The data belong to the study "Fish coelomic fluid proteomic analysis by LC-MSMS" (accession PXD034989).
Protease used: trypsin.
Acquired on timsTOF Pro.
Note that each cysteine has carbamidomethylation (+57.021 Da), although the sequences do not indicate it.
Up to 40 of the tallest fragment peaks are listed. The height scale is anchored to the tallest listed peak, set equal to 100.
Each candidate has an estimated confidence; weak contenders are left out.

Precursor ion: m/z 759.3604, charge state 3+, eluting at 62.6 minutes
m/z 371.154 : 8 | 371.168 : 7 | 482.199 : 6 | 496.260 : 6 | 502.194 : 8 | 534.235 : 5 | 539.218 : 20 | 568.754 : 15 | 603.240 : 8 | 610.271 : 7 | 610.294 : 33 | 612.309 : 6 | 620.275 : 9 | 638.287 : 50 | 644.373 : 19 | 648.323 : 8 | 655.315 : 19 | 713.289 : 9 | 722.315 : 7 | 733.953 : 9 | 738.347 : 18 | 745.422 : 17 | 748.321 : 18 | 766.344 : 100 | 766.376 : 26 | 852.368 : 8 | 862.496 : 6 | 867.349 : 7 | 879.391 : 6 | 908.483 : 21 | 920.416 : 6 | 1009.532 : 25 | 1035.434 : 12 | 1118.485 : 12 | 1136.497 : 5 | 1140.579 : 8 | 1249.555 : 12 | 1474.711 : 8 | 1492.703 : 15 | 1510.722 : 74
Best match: THQDGVQPGDTMTYTWTIPK
Conf.: 0.99
PTMs: none | Chemical formula: C100H150N26O33S | Error: +0.6 ppm | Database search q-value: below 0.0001 | Residues whose order the peaks leave open: T1-D4, P8-G9, W16-K20
Interpreted peaks:
m/z 371.154 : 8 "internal PGDT" | 371.168 : 7 "?" | 482.199 : 6 "b4" | 496.260 : 6 "y8-H2O^2" | 502.194 : 8 "internal PGDTM" | 534.235 : 5 "?" | 539.218 : 20 "b5" | 568.754 : 15 "b11^2" | 603.240 : 8 "internal PGDTMT" | 610.271 : 7 "?" | 610.294 : 33 "a6" | 612.309 : 6 "y10-H2O^2" | 620.275 : 9 "b6-H2O" | 638.287 : 50 "b6" | 644.373 : 19 "y5" | 648.323 : 8 "?" | 655.315 : 19 "?" | 713.289 : 9 "?" | 722.315 : 7 "?" | 733.953 : 9 "?" | 738.347 : 18 "a7" | 745.422 : 17 "y6" | 748.321 : 18 "?" | 766.344 : 100 "b7" | 766.376 : 26 "?" | 852.368 : 8 "?" | 862.496 : 6 "?" | 867.349 : 7 "?" | 879.391 : 6 "?" | 908.483 : 21 "y7" | 920.416 : 6 "b9" | 1009.532 : 25 "y8" | 1035.434 : 12 "b10" | 1118.485 : 12 "b11-H2O" | 1136.497 : 5 "b11" | 1140.579 : 8 "y9" | 1249.555 : 12 "?" | 1474.711 : 8 "?" | 1492.703 : 15 "y13-H2O" | 1510.722 : 74 "y13"